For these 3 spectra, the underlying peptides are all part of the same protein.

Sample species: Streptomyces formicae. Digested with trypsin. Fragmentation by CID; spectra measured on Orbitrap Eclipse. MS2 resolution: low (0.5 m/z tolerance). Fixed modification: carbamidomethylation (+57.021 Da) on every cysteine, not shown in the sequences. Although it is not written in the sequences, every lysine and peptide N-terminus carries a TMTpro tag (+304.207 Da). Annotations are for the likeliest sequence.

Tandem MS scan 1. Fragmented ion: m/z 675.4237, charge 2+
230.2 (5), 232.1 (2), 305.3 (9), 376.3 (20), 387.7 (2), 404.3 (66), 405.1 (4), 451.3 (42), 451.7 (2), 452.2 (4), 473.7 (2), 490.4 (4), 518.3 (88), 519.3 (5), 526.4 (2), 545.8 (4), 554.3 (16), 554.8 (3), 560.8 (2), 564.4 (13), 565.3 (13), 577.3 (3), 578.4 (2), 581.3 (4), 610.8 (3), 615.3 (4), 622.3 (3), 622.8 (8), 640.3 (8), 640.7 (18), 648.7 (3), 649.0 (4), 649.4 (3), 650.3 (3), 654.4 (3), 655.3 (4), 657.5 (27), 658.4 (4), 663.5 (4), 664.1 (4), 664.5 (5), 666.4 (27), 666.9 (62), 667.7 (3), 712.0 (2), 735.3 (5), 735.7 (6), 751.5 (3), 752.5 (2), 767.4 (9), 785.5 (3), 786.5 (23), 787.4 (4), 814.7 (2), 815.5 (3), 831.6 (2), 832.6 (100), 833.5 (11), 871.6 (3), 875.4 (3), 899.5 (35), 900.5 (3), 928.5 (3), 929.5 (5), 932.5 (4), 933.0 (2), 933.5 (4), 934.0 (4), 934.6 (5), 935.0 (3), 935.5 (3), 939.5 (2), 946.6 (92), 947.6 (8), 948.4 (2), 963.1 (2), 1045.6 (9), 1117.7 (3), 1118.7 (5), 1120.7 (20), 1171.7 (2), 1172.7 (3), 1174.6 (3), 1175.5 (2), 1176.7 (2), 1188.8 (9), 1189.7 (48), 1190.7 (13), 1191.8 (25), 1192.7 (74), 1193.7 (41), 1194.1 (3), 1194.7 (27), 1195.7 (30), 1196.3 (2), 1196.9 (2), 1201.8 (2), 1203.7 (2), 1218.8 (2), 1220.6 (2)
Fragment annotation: 376.3 a1, 404.3 b1, 451.3 y1, 490.4 a2, 518.3 b2, 519.3 b2 13C, 564.4 y2, 654.4 b4-H2O, 666.4 prec-H2O^2, 786.5 b5, 787.4 b5 13C, 815.5 y5-NH3, 832.6 y5, 833.5 y5 13C, 899.5 b6, 900.5 b6 13C, 928.5 y6-H2O, 929.5 y6-NH3, 946.6 y6, 947.6 y6 13C
Candidate sequences:
#1 VNPGNIK: 99%

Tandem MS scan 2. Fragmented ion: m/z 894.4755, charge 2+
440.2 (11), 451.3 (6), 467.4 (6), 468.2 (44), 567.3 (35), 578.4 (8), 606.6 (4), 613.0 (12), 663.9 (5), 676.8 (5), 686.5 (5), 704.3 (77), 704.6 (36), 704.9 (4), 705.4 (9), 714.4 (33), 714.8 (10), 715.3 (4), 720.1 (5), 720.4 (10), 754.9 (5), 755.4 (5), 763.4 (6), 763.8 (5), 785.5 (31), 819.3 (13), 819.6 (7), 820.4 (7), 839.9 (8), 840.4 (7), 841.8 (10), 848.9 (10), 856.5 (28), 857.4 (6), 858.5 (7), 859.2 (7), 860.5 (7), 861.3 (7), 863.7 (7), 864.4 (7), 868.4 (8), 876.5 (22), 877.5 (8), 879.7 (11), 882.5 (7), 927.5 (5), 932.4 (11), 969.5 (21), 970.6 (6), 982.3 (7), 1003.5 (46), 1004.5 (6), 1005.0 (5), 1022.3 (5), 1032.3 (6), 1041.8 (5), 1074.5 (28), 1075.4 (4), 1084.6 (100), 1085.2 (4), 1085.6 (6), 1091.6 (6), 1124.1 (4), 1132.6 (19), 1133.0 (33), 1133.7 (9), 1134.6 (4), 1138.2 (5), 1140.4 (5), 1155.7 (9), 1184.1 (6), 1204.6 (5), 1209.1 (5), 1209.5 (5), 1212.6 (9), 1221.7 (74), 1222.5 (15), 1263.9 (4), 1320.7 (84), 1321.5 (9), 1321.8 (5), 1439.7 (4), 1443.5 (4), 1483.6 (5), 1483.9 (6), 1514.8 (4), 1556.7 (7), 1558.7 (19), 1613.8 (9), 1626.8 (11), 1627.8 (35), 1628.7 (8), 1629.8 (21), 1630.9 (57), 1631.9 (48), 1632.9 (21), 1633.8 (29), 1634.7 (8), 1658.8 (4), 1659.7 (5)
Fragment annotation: 440.2 a1, 468.2 b1, 567.3 b2, 704.3 y7, 714.4 b3, 785.5 b4, 819.3 y8, 856.5 b5, 857.4 b5 13C, 932.4 y9, 969.5 b6, 970.6 b6 13C, 1003.5 y10, 1004.5 y10 13C, 1074.5 y11, 1075.4 y11 13C, 1084.6 b7, 1155.7 b8, 1204.6 y12-NH3, 1212.6 b9, 1221.7 y12, 1222.5 y12 13C, 1320.7 y13, 1514.8 b12, 1613.8 b13
Candidate sequences:
#1 YVFAAIDAGCAAVR: 99%

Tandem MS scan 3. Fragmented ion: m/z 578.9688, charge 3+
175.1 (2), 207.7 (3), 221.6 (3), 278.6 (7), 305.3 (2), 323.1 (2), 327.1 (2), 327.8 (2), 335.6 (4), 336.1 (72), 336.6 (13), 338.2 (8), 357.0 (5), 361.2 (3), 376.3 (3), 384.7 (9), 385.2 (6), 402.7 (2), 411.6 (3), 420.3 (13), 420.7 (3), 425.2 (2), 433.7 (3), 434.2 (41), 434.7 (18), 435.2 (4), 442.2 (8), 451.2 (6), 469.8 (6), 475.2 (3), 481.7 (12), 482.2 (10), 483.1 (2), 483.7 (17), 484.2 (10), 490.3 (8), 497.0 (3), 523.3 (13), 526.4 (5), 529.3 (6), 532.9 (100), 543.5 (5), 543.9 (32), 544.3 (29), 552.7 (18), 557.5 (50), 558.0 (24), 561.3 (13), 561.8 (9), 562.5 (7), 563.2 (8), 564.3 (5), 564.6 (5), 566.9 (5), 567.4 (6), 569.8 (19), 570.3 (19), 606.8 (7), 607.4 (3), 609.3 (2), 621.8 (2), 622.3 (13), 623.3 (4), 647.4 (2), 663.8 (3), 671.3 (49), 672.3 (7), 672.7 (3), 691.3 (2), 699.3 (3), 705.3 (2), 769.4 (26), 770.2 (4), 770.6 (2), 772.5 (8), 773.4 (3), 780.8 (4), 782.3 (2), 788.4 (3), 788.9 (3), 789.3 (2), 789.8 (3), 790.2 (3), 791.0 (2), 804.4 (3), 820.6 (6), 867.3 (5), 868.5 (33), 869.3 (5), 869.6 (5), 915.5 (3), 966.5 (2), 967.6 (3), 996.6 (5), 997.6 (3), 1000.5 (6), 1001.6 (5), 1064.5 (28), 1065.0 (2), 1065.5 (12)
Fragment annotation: 175.1 y1, 336.1 b3^2, 338.2 y2, 384.7 b4^2, 434.7 y7^2 or b5^2, 442.2 b1, 483.7 b6^2, 523.3 y4, 532.9 y9^2, 557.5 b7^2, 606.8 b8^2, 622.3 y5, 623.3 y5 13C, 647.4 y11^2, 671.3 b3, 672.3 b3 13C, 699.3 b10^2, 769.4 y6, 770.2 y6 13C, 868.5 y7, 869.3 y7 13C, 966.5 b6, 967.6 y8, 1064.5 y9
Candidate sequences:
#1 HNDPVVM[+15.9949]VNAYR: 99%

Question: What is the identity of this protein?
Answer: 4-hydroxy-3-methylbut-2-en-1-yl diphosphate synthase (flavodoxin) (ispG, A0A291QKR2).

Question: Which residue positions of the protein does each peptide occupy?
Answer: YVFAAIDAGCAAVR (106-119), VNPGNIK (120-126), HNDPVVMVNAYR (196-207).

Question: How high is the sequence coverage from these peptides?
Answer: 33/388 residues (9%).